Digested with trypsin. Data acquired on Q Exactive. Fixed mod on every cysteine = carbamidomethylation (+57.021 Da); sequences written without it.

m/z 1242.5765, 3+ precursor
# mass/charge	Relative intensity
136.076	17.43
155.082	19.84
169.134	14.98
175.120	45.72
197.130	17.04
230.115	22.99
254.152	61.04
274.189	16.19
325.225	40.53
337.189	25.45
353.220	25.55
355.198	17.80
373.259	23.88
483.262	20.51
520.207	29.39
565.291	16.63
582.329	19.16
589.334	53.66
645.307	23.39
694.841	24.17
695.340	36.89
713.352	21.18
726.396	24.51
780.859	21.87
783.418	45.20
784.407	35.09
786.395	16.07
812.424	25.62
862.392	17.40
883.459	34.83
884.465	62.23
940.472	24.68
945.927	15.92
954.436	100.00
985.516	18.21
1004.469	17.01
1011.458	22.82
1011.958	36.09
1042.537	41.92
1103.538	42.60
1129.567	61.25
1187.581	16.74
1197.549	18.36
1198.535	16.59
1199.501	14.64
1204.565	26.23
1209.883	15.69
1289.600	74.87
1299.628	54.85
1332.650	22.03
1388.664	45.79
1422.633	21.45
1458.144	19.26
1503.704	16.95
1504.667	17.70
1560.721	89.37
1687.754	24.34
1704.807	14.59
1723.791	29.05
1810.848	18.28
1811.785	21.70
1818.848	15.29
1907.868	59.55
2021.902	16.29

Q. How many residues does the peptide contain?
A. The peptide is 36 residues long.

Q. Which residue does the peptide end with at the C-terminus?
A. The residue is arginine (R).

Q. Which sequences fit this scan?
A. VPGVTQTEAGYTQGTVDNPSYGDVCSGTTGHSEVVR
Confidence: 0.99
Runners-up: none close

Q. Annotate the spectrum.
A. {"136.076": "immonium Y", "155.082": "int. PG", "169.134": "a2", "175.120": "y1", "197.130": "b2", "230.115": "int. TQ", "254.152": "b3", "274.189": "y2", "325.225": "a4", "353.220": "b4", "355.198": "int. PGVT", "373.259": "y3", "483.262": "int. PGVTQ", "520.207": "int. PSYGD", "565.291": "y11^2+", "582.329": "b6", "589.334": "y5", "645.307": "y12^2+", "694.841": "y13^2+", "695.340": "y13^2+ isotope", "726.396": "y6", "780.859": "y15^2+", "783.418": "y7", "812.424": "b8", "862.392": "y16^2+", "883.459": "b9", "884.465": "y8", "940.472": "b10", "945.927": "y18-NH3^2+", "954.436": "y18^2+", "985.516": "y9", "1011.458": "y19^2+", "1011.958": "y19^2+ isotope", "1042.537": "y10", "1103.538": "b11", "1129.567": "y11", "1187.581": "b12-NH3", "1197.549": "y23^2+", "1289.600": "y12", "1332.650": "b13", "1388.664": "y13", "1503.704": "y14", "1560.721": "y15", "1704.807": "b17", "1723.791": "y16", "1818.848": "b18", "1907.868": "y18", "2021.902": "y19"}

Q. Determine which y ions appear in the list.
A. y1, y2, y3, y5, y6, y7, y8, y9, y10, y11, y12, y13, y14, y15, y16, y18, y19 and y23.

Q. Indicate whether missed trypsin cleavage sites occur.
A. None present.

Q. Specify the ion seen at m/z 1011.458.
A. Identity of m/z 1011.458: y19^2+ - the last 19 residues (NPSYGDVCSGTTGHSEVVR), charge 2+.